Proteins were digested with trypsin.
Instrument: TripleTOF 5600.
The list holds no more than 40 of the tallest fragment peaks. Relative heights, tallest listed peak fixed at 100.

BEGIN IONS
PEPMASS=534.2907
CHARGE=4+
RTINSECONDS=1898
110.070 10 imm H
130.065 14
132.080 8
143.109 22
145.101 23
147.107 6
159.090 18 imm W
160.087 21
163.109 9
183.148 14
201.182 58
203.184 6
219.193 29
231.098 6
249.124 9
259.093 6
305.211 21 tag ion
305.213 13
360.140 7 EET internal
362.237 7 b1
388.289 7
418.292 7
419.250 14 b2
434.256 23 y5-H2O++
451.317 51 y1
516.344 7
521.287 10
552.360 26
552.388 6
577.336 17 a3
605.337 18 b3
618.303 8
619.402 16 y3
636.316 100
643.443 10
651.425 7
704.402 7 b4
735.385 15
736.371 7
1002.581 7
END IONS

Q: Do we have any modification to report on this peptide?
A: Yes, namely an iTRAQ 8-plex tag on the N-terminus and an iTRAQ 8-plex tag on K13.

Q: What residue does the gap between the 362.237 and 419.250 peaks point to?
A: Observed difference: 57.013. Matching residue: glycine (G). Residue mass: 57.021.

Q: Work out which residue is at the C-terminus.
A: K, lysine.

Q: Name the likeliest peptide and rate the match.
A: (itraq8)-GGWVWEETEHPAK(itraq8)
Conf.: 0.90

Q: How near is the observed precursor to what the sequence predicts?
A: The calculated m/z is 534.2849, so the error is +10.9 ppm.

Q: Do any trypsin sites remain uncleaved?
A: No missed sites.

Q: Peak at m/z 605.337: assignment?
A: At m/z 605.337 the ion is b3, which denotes the first 3 residues (GGW), charge 1+.

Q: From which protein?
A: Pseudouridylate synthase 1 homolog (Pus1, Q9WU56), residues 51 to 63.